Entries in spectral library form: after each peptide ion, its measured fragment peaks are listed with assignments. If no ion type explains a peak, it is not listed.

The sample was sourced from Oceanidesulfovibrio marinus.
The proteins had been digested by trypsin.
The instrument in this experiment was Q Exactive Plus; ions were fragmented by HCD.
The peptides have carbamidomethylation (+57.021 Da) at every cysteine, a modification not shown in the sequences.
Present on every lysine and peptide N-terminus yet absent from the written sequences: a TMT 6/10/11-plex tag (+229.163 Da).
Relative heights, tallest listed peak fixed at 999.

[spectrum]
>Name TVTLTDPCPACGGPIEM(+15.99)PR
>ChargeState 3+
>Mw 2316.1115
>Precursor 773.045
ProductMz,Int.,Ion
133.043,204,immonium C(cam)
141.102,133,internal-PA-CO
169.097,158,internal-PA
230.096,267,internal-PC-CO
230.170,370,intact tag
258.090,307,internal-PC
272.171,124,y2
329.127,152,internal-CPA
419.206,88,y3
430.286,106,b2
531.334,182,b3
600.778,266,y11++
644.418,187,b4
694.387,98,y6-CH4SO
745.466,193,b5
758.386,132,y6
808.430,191,y8-CH4SO
815.407,93,y7
842.482,101,b6-H2O
860.492,999,b6
872.429,239,y8
968.461,160,y9-CH4SO
1032.459,154,y9
1089.582,86,a8
1117.577,251,b8
1136.551,253,y11-CH4SO
1200.552,223,y11
Assignment confidence: very strong

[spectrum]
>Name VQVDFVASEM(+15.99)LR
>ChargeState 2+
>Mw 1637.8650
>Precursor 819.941
ProductMz,Int.,Ion
175.119,49,y1
230.170,79,intact tag
271.176,13,y2-NH3
288.203,10,y2
301.243,47,a1
329.238,98,b1
371.239,16,y3-CH4SO
435.238,11,y3
457.297,48,b2
528.370,12,a3
556.365,24,b3
671.392,87,b4
787.940,999,p-CH4SO++
810.932,19,p-H2O++
811.434,21,p-H2O++ isotope
904.489,41,y8-CH4SO
917.528,21,b6
968.490,26,y8
988.563,21,b7
1019.516,17,y9-CH4SO
1118.586,15,y10-CH4SO
1204.641,11,b9
1246.641,34,y11-CH4SO
1310.636,16,y11
Assignment confidence: very strong